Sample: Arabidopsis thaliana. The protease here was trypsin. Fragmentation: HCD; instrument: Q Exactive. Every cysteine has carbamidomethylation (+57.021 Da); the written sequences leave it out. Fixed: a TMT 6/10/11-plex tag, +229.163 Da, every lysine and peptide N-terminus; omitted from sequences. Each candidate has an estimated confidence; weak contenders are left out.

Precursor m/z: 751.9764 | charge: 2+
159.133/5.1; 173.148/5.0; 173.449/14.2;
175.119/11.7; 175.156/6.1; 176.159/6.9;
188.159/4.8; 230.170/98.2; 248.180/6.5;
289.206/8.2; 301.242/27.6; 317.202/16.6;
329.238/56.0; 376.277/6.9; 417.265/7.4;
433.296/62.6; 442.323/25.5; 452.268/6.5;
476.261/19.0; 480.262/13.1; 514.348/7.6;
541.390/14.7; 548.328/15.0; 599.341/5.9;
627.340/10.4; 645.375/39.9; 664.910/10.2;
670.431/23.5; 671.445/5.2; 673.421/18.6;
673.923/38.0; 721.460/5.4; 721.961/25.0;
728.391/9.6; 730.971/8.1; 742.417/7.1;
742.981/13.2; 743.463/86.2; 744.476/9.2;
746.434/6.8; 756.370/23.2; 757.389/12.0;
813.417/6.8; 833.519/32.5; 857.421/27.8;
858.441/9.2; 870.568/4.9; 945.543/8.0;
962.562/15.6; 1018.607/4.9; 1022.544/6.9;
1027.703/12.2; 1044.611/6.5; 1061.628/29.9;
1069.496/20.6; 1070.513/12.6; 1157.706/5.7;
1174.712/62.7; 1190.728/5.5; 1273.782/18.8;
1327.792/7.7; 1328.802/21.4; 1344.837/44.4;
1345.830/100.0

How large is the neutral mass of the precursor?
Result 1501.938 Da; calc: (m/z − 1.00728) × 2.

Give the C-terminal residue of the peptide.
Residue: arginine (R).

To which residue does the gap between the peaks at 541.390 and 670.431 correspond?
Subtraction gives 129.041, which matches the residue mass of glutamate (E) (129.043).

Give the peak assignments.
175.12 = y1 +R, 476.26 = y4 +PFG, 833.52 = y5 +K, 417.27 = y5^2+, 962.56 = y6 +E, 1061.63 = y7 +V, 1174.71 = y8 +I, 329.24 = b1 +V, 442.32 = b2 +I, 541.39 = b3 +V, 670.43 = b4 +E, 514.35 = b5^2+ +K, 945.54 = y6-17, 1044.61 = y7-17, 301.24 = a1, 743.46 = p-17^2+, 230.17 = cleaved tag

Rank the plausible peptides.
VIVEKPFGR
ID confidence: 0.99

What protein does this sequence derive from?
Glucose-6-phosphate 1-dehydrogenase 2, chloroplastic (G6PD2, Q9FY99), residues 249 to 257; number of other genes with the same peptide: 9.

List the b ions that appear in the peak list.
b1, b2, b3, b4 and b5.

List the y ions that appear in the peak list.
y1, y4, y5, y6, y7 and y8.

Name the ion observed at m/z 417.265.
mz=417.265; ion=y5^2+; description=the last 5 residues (KPFGR), charge 2+